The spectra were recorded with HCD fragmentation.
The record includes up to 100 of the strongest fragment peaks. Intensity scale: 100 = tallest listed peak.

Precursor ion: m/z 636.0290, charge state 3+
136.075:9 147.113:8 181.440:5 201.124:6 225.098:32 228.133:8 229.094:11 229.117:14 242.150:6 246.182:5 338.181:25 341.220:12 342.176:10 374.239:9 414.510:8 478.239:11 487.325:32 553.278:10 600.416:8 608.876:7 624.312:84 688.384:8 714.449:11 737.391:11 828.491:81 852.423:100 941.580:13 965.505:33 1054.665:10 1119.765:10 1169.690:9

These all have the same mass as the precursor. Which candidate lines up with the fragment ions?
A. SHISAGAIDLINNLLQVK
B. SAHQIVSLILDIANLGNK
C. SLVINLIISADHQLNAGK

(A)

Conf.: confident, 99%
Matched peaks: 147.113 y1+, 201.124 int IS, 225.098 b2+, 228.133 int IN, 229.094 int NN, 229.117 int ID, 242.150 int LQ, 246.182 y2+, 338.181 b3+, 341.220 int LIN, 342.176 int INN, 374.239 y3+, 478.239 b5-H2O+, 487.325 y4+, 553.278 b6+, 600.416 y5+, 624.312 b7+, 714.449 y6+, 737.391 b8+, 828.491 y7+, 852.423 b9+, 941.580 y8+, 965.505 b10+, 1054.665 y9+, 1169.690 y10+